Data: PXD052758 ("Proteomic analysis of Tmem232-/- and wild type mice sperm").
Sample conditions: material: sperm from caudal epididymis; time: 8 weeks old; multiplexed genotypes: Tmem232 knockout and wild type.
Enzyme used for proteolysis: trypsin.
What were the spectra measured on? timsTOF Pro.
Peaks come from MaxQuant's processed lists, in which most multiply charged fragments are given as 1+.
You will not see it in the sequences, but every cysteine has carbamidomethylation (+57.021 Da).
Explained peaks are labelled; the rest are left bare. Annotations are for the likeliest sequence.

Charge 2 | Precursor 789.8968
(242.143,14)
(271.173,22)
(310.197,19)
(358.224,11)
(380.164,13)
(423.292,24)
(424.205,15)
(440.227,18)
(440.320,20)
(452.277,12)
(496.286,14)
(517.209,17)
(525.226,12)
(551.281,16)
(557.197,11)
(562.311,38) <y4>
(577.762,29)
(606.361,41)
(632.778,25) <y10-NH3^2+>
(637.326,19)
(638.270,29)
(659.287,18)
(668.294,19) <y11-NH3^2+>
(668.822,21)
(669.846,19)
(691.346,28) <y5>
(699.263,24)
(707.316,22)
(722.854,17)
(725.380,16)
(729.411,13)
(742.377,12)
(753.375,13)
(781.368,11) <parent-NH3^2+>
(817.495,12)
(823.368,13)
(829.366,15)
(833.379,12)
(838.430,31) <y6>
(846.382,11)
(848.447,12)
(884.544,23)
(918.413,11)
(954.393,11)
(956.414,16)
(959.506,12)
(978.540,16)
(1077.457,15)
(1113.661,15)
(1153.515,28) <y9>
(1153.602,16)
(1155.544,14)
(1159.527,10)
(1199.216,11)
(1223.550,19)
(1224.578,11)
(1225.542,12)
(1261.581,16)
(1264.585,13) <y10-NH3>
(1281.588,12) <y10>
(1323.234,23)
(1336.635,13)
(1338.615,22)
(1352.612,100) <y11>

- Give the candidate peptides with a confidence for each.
  LLAQAEDFEQMKR
Assignment confidence: 99%